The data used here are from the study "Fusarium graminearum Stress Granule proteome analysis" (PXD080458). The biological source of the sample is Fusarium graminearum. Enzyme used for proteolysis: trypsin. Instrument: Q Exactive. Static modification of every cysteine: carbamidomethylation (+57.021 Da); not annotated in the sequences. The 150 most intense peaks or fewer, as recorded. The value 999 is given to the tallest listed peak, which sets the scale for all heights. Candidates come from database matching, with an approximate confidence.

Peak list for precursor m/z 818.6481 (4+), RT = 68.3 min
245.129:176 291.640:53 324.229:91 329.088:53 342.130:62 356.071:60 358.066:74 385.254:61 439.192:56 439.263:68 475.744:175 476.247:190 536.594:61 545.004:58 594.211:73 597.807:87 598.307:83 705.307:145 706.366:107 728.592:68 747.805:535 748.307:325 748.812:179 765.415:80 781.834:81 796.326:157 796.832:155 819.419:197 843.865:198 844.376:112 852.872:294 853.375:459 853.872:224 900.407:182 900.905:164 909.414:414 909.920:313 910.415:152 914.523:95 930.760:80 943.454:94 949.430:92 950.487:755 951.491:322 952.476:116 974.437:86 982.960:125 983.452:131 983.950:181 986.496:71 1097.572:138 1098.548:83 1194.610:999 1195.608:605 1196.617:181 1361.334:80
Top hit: EKEEAEANHDPDEPLLFLPFPFTTEEVK
Confidence in the match: probable
Modified residues: none
Theoretical neutral mass: 3270.5609 Da
Error: +0.7 ppm
Bond coverage: 8 of 27
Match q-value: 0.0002
Source protein: Uncharacterized protein (FUG_LOCUS541864, A0A679NQF5)
Residues: 129-156
Labelled peaks: PF internal = 245.129 | PLL internal = 324.229 | PDE internal = 342.130 | y8++ = 475.744 | y8++ isotope = 476.247 | y10++ = 597.807 | y10++ isotope = 598.307 | PFTTEE internal = 705.307 | y6+ = 706.366 | b13++ = 747.805 | b13++ isotope = 748.307 | b13++ 2nd isotope = 748.812 | b14++ = 796.326 | b14++ isotope = 796.832 | b15-H2O++ = 843.865 | b15++ = 852.872 | b15++ isotope = 853.375 | b15++ 2nd isotope = 853.872 | b16-H2O++ = 900.407 | b16-H2O++ isotope = 900.905 | b16++ = 909.414 | b16++ isotope = 909.920 | b16++ 2nd isotope = 910.415 | y8+ = 950.487 | y8+ isotope = 951.491 | b17-NH3++ = 974.437 | b17++ = 982.960 | y10+ = 1194.610 | y10+ isotope = 1195.608 | y10+ 2nd isotope = 1196.617